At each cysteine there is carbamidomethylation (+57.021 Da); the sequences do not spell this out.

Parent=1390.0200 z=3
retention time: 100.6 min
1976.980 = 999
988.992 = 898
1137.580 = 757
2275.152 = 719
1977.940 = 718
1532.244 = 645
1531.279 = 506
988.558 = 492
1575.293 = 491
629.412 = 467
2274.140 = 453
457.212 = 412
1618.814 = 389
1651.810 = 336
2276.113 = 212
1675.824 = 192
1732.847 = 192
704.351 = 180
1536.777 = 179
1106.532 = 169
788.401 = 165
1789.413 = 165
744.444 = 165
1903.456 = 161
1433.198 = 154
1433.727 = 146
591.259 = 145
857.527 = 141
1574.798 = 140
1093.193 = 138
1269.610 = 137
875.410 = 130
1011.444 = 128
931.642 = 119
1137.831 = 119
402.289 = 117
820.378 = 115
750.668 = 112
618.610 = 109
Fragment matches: 1976.980: y17, 988.992: y17^2, 1137.580: y20^2, 2275.152: y20 isotope, 988.558: y8, 1575.293: y29^2, 629.412: y5, 2274.140: y20, 457.212: internal PMID, 1618.814: y30^2, 1651.810: y14, 1732.847: y32^2, 704.351: b7, 1536.777: y13, 1106.532: b11, 1789.413: y33^2, 744.444: y6, 1903.456: y35^2, 1433.727: y26^2, 591.259: b6, 857.527: y7, 402.289: y3
Plausible peptides:
  AFGSPMIDLSSPVGGSYN[Deamidated]LPSLPDIDCSSTIMLDNIVRK	0.85
  AFGSPMIDLSSPVGGSYNLPSLPDIDCSSTIMLDNIVRK with an M+1 precursor	0.05
PTMs: deamidation on N18
Elemental formula: C181H291N45O61S3
Theoretical neutral mass: 4167.0214 Da
Precursor error: +4.0 ppm
Share of listed intensity explained: 68%
Species: Homo sapiens
Residues whose order the peaks leave open: A1-S4, P5-M6, D8-L9, P12-V13, G14-L19, P20-L22, P23-I25, C27-I31, N35-I36, V37-K39

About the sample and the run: The biological source of the sample is Homo sapiens. Conditions of this sample: strain: U2OS; treatment: hydroxyurea; time: 24 h; extract: His10-SUMO-2 conjugate purification (denaturing). Proteins were cut into peptides with trypsin. The method of fragmentation was HCD.